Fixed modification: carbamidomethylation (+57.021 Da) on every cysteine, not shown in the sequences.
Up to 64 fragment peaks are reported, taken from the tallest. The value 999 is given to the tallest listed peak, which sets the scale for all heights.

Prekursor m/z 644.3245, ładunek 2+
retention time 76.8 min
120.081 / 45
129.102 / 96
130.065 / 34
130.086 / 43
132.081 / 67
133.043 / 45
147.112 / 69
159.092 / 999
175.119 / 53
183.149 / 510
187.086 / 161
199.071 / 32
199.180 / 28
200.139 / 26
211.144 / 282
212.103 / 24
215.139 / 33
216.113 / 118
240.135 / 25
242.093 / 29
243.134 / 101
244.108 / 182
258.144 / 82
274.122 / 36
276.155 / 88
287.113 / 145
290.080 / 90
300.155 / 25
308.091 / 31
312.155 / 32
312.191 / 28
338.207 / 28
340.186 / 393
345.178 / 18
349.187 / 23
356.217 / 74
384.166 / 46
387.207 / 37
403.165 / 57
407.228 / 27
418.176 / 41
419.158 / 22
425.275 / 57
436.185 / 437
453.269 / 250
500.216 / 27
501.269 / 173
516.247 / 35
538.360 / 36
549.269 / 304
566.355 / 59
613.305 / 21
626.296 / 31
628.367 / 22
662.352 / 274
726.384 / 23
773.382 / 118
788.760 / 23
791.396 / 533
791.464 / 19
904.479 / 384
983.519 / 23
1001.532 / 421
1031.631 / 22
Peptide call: [Carbamyl]-GWPLELLCEK
Confidence: tentative
Next best: [Carbamyl]-GWPLELICEK [tentative]
Leucine and isoleucine cannot be told apart here.
Neutral mass: 1286.634 Da
Fragment assignments (best match):
| m/z | ion |
|---|---|
| 147.112 | y1 |
| 276.155 | y2 |
| 436.185 | y3 |
| 549.269 | y4 |
| 662.352 | y5 |
| 791.396 | y6 |
| 904.479 | y7 |
| 1001.532 | y8 |
| 501.269 | y8^2 |
| 287.113 | b2 |
| 384.166 | b3 |
| 626.296 | b5 |
| 129.102 | y1-H2O |
| 130.086 | y1-NH3 |
| 258.144 | y2-H2O |
| 418.176 | y3-H2O |
| 419.158 | y3-NH3 |
| 773.382 | y6-H2O |
| 983.519 | y8-H2O |
| 183.149 | internal PL-CO |
| 211.144 | internal PL |
| 215.139 | internal LE-CO |
| 243.134 | internal LE |
| 274.122 | internal LC |
| 290.080 | internal CE |
| 338.207 | internal LEL-H2O |
| 340.186 | internal PLE |
| 356.217 | internal LEL |
| 387.207 | internal LLC |
| 403.165 | internal LCE |
| 453.269 | internal PLEL |
| 516.247 | internal ELLC |
| 566.355 | internal PLELL |
| 726.384 | internal PLELLC |
| 133.043 | immonium C(cam) |
| 159.092 | immonium W |

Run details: The sample derives from Homo sapiens. Sample details: clinical group: histologically normal; time: adult; material: CD4+ T cells; extract: basic reversed-phase peptide fractionation; method: basic reversed-phase fractionation, LTQ Orbitrap Elite; fraction: 14. Enzyme used for proteolysis: trypsin. Peptide fragmentation: HCD.